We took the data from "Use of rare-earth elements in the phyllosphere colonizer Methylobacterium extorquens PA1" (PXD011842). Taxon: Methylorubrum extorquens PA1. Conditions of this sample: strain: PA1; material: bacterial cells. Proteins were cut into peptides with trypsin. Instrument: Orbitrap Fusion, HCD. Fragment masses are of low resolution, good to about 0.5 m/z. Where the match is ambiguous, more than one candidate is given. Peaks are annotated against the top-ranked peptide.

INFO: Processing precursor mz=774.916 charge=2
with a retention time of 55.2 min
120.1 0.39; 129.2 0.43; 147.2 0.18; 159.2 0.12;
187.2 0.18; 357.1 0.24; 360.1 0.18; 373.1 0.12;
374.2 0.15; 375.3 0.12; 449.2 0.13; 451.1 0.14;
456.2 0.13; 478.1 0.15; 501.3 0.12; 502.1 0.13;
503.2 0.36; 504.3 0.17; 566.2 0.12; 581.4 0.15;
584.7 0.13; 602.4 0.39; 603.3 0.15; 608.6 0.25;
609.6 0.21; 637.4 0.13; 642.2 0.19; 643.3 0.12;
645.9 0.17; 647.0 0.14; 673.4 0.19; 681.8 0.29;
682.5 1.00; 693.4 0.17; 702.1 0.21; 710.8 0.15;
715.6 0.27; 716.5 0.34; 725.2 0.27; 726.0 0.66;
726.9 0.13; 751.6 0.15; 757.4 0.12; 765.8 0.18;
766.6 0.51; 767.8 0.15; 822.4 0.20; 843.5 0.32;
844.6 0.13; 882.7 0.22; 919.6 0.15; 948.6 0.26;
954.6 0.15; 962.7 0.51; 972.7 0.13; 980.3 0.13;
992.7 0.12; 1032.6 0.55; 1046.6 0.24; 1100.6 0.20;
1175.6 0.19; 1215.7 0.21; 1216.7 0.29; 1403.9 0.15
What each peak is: 147.2 = y1; 374.2 = y3; 503.2 = y4; 602.4 = y5; 715.6 = y6; 843.5 = y7; 1100.6 = y9; 1215.7 = y10; 608.6 = y10++; 681.8 = y11++; 187.2 = b2; 449.2 = b4; 1046.6 = b9; 1175.6 = b10; 702.1 = b12++; 129.2 = y1-H2O; 716.5 = y12-H2O++; 159.2 = a2; 120.1 = imm F; 603.3 = y5 iso1; 844.6 = y7 iso1
Top hit: VSFDEQKLVENIK
ID confidence: near certain
Mods: none | Elemental formula: C69H113N17O23 | Calculated monoisotopic mass: 1547.8195 Da | Intensity explained: 35% | Cleavages seen: 9 of 12 | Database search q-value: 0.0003 | Protein: Large ribosomal subunit protein uL1 (rplA, A9W8M1) | Organism: Methylorubrum extorquens | Neutral mass: 1547.817 Da